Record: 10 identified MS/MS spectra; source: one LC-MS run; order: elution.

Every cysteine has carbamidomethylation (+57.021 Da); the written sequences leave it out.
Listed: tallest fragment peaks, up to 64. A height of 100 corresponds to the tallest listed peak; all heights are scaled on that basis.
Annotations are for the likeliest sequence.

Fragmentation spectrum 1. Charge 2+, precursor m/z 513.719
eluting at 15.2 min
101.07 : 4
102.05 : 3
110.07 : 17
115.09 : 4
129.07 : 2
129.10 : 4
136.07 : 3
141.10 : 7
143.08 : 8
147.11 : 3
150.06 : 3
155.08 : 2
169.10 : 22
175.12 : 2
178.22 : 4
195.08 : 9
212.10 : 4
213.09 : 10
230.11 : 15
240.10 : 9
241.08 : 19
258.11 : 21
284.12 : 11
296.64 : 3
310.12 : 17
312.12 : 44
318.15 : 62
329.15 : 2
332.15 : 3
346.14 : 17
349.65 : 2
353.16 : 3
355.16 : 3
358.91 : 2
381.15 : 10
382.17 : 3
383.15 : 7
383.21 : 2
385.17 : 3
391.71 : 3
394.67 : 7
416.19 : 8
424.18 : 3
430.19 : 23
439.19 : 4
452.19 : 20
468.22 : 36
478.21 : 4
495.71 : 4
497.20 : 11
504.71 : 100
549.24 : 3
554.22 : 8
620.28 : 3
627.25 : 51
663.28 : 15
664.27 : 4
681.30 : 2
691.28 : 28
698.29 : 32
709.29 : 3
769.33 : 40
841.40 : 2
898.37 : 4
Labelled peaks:
y1 +M: 150.06
y3 +PA: 318.15
y6 +DGH: 627.25
y7 +A: 698.29
y7^2+: 349.65
y8 +A: 769.33
y8^2+: 385.17
y9 +E: 898.37
b2 +QE: 258.11
b3 +A: 329.15
b7: 709.29
b9^2+ +PA: 439.19
b2-18: 240.10
b2-17: 241.08
b3-17: 312.12
b4-18: 382.17
b4-17: 383.15
b5-18: 497.20
b6-18: 554.22
b7-18: 691.28
b7-18^2+: 346.14
b8-18^2+: 394.67
b9-18^2+: 430.19
a1: 101.07
a2: 230.11
parent-18^2+: 504.71
int AA-28: 115.09
int PA-28: 141.10
int AA: 143.08
int PA: 169.10
int DGH: 310.12
int ADGH: 381.15
imm(E): 102.05
imm(H): 110.07
Proposed peptide: QEAADGHPAM
Conf.: 99%
Modified residues: none
Monoisotopic mass: 1025.4236 Da
Explained intensity: 77%
Residues whose order the peaks leave open: D5-H7, P8-A9

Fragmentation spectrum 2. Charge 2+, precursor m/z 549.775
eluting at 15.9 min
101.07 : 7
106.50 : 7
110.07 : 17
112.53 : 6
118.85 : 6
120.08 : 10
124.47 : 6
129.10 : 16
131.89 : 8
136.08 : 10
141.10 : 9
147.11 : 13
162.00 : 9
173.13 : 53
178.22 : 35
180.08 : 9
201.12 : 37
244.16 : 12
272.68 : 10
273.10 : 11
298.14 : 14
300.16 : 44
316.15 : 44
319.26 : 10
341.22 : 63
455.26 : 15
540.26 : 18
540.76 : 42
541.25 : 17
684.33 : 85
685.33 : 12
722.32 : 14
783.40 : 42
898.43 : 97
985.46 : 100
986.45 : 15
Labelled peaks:
y1 +K: 147.11
y2 +P: 244.16
y3 +P: 341.22
y4 +N: 455.26
y6 +ND: 684.33
y7 +V: 783.40
y8 +D: 898.43
y9 +S: 985.46
b2 +LS: 201.12
b3 +D: 316.15
y1-18: 129.10
b3-18: 298.14
a2: 173.13
y6 isotope: 685.33
y9 isotope: 986.45
Proposed peptide: LSDVNDNPPK
Conf.: 99%
Modified residues: none
Monoisotopic mass: 1097.5353 Da
Explained intensity: 67%
Residues whose order the peaks leave open: N5-D6

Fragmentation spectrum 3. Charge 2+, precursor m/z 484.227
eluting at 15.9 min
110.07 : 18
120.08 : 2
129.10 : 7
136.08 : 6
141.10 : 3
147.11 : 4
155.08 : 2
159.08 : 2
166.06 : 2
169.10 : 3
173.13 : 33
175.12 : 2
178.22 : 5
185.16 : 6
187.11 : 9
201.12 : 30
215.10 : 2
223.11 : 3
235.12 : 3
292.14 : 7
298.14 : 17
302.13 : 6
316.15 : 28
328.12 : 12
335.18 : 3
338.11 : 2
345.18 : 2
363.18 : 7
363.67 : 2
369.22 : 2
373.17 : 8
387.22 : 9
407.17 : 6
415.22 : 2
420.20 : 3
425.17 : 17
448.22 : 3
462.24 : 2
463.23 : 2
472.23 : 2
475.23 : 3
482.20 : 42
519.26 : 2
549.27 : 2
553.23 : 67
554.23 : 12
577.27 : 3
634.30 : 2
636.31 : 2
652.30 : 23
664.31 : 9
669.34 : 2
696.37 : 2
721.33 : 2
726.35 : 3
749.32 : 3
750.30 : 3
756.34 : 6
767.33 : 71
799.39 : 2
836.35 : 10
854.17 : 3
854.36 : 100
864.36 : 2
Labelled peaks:
y3 +HGD: 328.12
y4 +P: 425.17
y5 +G: 482.20
y6 +A: 553.23
y7 +V: 652.30
y8 +D: 767.33
y9 +S: 854.36
b2 +IS: 201.12
b3 +D: 316.15
b4 +V: 415.22
y4-18: 407.17
y7-18: 634.30
y8-18: 749.32
y9-18: 836.35
b3-18: 298.14
a2: 173.13
a4: 387.22
int GP: 155.08
int DV-28: 187.11
int DV: 215.10
int PH: 235.12
int GPH: 292.14
int SDV: 302.13
int AGPH: 363.18
int SDVA: 373.17
imm(H): 110.07
y6 isotope: 554.23
Proposed peptide: ISDVAGPHGD
Conf.: 99%
Modified residues: none
Monoisotopic mass: 966.4407 Da
Explained intensity: 83%
Residues whose order the peaks leave open: H8-D10

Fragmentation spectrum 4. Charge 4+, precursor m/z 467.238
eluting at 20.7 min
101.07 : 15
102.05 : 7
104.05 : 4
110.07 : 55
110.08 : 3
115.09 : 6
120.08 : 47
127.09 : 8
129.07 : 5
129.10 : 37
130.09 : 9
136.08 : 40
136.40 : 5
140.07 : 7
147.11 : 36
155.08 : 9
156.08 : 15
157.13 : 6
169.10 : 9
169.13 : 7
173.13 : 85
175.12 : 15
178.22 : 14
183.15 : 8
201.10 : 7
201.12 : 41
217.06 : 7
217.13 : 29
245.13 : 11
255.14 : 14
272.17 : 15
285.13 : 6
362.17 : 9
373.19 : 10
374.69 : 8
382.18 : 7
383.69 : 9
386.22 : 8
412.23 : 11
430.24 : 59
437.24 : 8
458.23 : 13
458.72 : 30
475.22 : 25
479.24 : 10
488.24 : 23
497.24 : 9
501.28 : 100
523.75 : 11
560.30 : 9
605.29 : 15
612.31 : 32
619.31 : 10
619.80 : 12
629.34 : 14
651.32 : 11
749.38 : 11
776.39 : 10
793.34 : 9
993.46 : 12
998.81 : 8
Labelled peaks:
y1 +R: 175.12
y2 +P: 272.17
y4 +GT: 430.24
y5 +A: 501.28
y6 +Q: 629.34
y7 +F: 776.39
y8^2+ +P: 437.24
b2 +SL: 201.12
b10: 993.46
b10^2+: 497.24
b12^2+ +PF: 619.31
y2-17: 255.14
y4-18: 412.23
y6-17: 612.31
y9-17^2+: 479.24
b10-18^2+: 488.24
a2: 173.13
int AG: 129.07
int PF-28: 217.13
int PF: 245.13
int PFQ: 373.19
imm(Q): 101.07
imm(H): 110.07
imm(F): 120.08
Proposed peptide: SLSSGHVHSTPFQAGTPR
Conf.: 90%
Modified residues: none
Monoisotopic mass: 1864.9180 Da
Explained intensity: 59%
Residues whose order the peaks leave open: S1-L2, S3-T10, G15-T16

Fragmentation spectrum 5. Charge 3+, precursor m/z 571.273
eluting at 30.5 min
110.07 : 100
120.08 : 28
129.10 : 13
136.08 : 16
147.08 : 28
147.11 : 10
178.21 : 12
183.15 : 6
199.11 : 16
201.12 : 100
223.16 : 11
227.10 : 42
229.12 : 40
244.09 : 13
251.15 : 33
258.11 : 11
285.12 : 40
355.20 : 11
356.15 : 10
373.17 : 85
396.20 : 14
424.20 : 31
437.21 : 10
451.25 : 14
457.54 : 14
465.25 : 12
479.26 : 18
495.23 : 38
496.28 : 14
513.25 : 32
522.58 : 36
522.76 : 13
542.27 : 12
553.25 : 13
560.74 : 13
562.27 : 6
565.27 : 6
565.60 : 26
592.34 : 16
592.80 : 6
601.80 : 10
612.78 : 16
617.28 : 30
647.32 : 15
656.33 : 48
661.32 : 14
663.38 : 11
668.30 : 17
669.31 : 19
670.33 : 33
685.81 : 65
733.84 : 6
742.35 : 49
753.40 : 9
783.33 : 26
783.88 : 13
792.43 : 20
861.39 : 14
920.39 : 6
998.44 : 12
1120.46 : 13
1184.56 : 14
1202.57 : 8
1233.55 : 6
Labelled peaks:
y1 +Q: 147.08
y3 +PE: 373.17
y6 +GTH: 668.30
y7 +D: 783.33
y8 +H: 920.39
y10 +AE: 1120.46
y10^2+: 560.74
y11 +L: 1233.55
y11^2+: 617.28
y12^2+ +H: 685.81
y12^3+: 457.54
y13^2+ +L: 742.35
y13^3+: 495.23
b2 +DI: 229.12
b4 +LH: 479.26
b5 +L: 592.34
b6 +A: 663.38
b7 +E: 792.43
b8^2+ +H: 465.25
b9^2+ +D: 522.76
b11 +GT: 1202.57
b11^2+: 601.80
b12^2+ +H: 670.33
y2-18: 258.11
y3-17: 356.15
y13-17^2+: 733.84
b10-18^2+: 542.27
b11-18: 1184.56
b11-18^2+: 592.80
b12-18^2+: 661.32
a2: 201.12
parent-18^3+: 565.27
parent-17^3+: 565.60
int PE-28: 199.11
int LH-28: 223.16
int PE: 227.10
int LH: 251.15
imm(H): 110.07
Proposed peptide: DILHLAEHDGTHPEQ
Conf.: 99%
Modified residues: none
Monoisotopic mass: 1710.7962 Da
Explained intensity: 68%
Residues whose order the peaks leave open: D1-I2, G10-T11, P13-E14

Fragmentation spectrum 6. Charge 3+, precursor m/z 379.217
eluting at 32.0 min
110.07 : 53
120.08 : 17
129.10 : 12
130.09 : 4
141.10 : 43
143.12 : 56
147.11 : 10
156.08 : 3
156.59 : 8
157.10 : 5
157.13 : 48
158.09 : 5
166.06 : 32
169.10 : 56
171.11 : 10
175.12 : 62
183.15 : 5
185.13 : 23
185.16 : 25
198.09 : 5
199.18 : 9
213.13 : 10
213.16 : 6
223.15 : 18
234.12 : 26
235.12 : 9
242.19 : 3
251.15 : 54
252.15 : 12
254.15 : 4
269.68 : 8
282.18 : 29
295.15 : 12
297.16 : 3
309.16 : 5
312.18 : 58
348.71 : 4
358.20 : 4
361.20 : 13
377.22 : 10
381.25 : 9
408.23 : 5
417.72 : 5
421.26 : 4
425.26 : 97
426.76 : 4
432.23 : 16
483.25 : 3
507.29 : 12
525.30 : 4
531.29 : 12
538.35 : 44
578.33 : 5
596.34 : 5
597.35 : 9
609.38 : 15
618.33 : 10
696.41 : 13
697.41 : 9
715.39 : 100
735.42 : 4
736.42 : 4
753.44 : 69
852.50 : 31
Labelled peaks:
y1 +R: 175.12
y2 +W: 361.20
y3 +A: 432.23
y4 +V: 531.29
y5 +S: 618.33
y6 +P: 715.39
y6^2+: 358.20
y8^2+ +IH: 483.25
b2 +GL: 171.11
b4 +IH: 421.26
y1-17: 158.09
y7-18^2+: 417.72
a2: 143.12
imm(H): 110.07
Proposed peptide: GLIHPSVAWR
Conf.: 99%
Modified residues: none
Monoisotopic mass: 1134.6298 Da
Explained intensity: 28%
Residues whose order the peaks leave open: G1-L2, I3-H4

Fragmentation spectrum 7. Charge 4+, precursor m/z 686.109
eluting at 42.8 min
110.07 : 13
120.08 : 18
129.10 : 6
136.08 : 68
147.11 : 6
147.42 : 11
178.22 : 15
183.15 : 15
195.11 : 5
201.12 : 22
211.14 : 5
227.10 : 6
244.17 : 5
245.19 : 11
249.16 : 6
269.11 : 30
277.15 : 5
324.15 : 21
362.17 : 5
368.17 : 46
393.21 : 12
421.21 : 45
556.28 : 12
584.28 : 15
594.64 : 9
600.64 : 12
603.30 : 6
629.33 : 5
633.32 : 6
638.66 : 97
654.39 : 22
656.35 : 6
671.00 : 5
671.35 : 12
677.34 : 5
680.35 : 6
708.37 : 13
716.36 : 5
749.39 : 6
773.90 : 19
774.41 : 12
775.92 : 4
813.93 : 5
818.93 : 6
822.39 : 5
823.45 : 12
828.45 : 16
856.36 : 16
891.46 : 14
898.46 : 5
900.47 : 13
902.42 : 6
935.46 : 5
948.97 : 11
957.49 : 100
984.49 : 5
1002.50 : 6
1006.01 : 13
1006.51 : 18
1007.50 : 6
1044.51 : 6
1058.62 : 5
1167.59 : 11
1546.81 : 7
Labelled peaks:
y2 +LL: 245.19
y7: 828.45
b2 +MH: 269.11
b3 +V: 368.17
b6 +PAP: 633.32
b10: 1058.62
b16^2+: 818.93
b17^2+ +Y: 900.47
b17^3+: 600.64
b18^2+ +N: 957.49
b18^3+: 638.66
b19^2+ +P: 1006.01
b22^2+ +PPE: 1167.59
b17-18^2+: 891.46
b18-17^2+: 948.97
int LP-28: 183.15
int PP: 195.11
int LP: 211.14
int PE: 227.10
int YL-28: 249.16
int YL: 277.15
int PPE: 324.15
int PPPE: 421.21
int PPPEY: 584.28
imm(H): 110.07
imm(Y): 136.08
b19^2+ isotope: 1006.51
Proposed peptide: MHVPAPKLALPGHAESYNPPPEYLL
Conf.: 90%
Modified residues: none
Monoisotopic mass: 2740.4047 Da
Explained intensity: 65%
Residues whose order the peaks leave open: M1-H2, P4-P6, K7-L10, P11-S16, P20-E22

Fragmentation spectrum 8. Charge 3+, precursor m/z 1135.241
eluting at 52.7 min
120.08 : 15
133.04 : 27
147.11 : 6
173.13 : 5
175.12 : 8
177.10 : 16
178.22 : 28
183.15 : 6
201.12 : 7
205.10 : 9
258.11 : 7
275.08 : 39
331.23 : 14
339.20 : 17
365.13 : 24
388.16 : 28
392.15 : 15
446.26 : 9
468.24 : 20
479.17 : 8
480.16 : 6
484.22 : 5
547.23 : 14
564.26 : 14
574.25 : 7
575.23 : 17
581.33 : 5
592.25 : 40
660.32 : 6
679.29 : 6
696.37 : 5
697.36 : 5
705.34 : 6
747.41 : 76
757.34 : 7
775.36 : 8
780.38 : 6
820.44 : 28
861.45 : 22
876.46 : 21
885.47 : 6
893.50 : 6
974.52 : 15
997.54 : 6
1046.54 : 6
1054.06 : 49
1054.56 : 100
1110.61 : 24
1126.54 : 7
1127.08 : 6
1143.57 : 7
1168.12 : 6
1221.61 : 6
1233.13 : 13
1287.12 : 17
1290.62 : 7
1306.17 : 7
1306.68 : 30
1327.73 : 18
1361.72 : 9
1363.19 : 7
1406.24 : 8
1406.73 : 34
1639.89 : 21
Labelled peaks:
y1 +K: 147.11
y3 +LA: 331.23
y4 +D: 446.26
y7 +PGF: 747.41
y8 +N: 861.45
y9 +L: 974.52
y12 +PQK: 1327.73
y15 +PQS: 1639.89
y15^2+: 820.44
y19^2+: 1054.06
y20^2+ +L: 1110.61
y21^2+ +D: 1168.12
y23^2+ +FE: 1306.17
y25^2+ +SL: 1406.24
b2 +GF: 205.10
b3 +C: 365.13
b4 +N: 479.17
b5 +I: 592.25
b6 +S: 679.29
y2-17: 201.12
y16-17^2+: 876.46
b5-18: 574.25
b5-17: 575.23
b7-17: 775.36
a2: 177.10
a5: 564.26
int QE: 258.11
int CN: 275.08
int PLQ: 339.20
int CNI: 388.16
int FED: 392.15
int PLQE: 468.24
imm(F): 120.08
imm(C(cam)): 133.04
y19^2+ isotope: 1054.56
y23^2+ isotope: 1306.68
y25^2+ isotope: 1406.73
Proposed peptide: GFCNISLFEDLPLQEPQSPQKLNPGFDLAK picked at isotope +1
Conf.: 90%
Modified residues: only the fixed ones
Monoisotopic mass: 3401.6966 Da
Explained intensity: 79%
Residues whose order the peaks leave open: G1-F2, F8-E9, P12-E15, P16-S18, P19-K21, P24-F26, L28-A29

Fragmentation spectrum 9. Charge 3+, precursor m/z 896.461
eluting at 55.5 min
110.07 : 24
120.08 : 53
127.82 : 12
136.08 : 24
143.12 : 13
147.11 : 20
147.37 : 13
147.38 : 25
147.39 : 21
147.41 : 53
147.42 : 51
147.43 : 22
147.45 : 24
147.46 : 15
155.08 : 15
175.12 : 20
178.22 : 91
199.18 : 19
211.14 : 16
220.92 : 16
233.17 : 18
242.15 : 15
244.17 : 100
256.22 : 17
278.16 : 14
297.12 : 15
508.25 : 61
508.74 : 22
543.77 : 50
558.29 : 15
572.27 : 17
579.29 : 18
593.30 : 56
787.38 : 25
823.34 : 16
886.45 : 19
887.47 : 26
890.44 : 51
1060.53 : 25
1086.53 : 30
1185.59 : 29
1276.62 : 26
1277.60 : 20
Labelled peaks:
y1 +K: 147.11
y2 +P: 244.17
y5 +AQD: 558.29
y8 +GQF: 890.44
y10 +GL: 1060.53
y12 +SE: 1276.62
b8: 787.38
b9 +V: 886.45
b10^2+ +E: 508.25
b11 +A: 1086.53
b11^2+: 543.77
b12 +V: 1185.59
b12^2+: 593.30
imm(H): 110.07
imm(F): 120.08
y12 isotope: 1277.60
Proposed peptide: FHGSASSLVEAVLISEGLGQFAQDPK
Conf.: 90%
Modified residues: none
Monoisotopic mass: 2686.3602 Da
Explained intensity: 49%
Residues whose order the peaks leave open: F1-L8, S15-E16, G17-L18, G19-F21, A22-D24

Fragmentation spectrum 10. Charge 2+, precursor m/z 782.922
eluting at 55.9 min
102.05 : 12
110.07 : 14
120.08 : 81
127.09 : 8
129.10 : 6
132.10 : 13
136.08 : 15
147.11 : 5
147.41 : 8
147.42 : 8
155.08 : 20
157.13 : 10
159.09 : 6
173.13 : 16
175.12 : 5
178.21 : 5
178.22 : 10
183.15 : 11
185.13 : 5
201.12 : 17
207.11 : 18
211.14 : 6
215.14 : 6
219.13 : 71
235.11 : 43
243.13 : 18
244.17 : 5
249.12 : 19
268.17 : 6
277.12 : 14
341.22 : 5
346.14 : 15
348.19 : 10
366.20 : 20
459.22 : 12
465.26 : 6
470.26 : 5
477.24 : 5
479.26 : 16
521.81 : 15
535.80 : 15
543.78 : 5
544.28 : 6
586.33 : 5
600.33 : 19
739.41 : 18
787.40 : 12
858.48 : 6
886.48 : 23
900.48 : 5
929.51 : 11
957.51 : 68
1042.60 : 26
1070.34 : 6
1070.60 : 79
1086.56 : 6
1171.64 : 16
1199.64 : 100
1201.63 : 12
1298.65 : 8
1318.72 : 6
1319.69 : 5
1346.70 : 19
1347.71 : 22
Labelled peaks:
y1 +L: 132.10
y2 +S: 219.13
y3 +F: 366.20
b2 +GP: 155.08
b3 +L: 268.17
b7: 787.40
b8 +V: 886.48
b9 +A: 957.51
b9^2+: 479.26
b10 +I: 1070.60
b10^2+: 535.80
b11 +E: 1199.64
b11^2+: 600.33
b12 +F: 1346.70
y2-18: 201.12
y3-18: 348.19
y4-18: 477.24
b9-18^2+: 470.26
a2: 127.09
a8: 858.48
a9: 929.51
a10: 1042.60
a11: 1171.64
a12: 1318.72
int AI-28: 157.13
int PL-28: 183.15
int AI: 185.13
int FS-28: 207.11
int PL: 211.14
int LT: 215.14
int FS: 235.11
int IE: 243.13
int TF: 249.12
int EF: 277.12
imm(E): 102.05
imm(F): 120.08
b12 isotope: 1347.71
Proposed peptide: GPLTFRDVAIEFSL
Conf.: 99%
Modified residues: none
Monoisotopic mass: 1563.8297 Da
Explained intensity: 79%
Residues whose order the peaks leave open: G1-P2, T4-D7

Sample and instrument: Sample conditions: run type: standard; material: synthetic tryptic peptide pool. These are HCD spectra acquired on Orbitrap Fusion ETD. These are synthetic peptides, not a digest.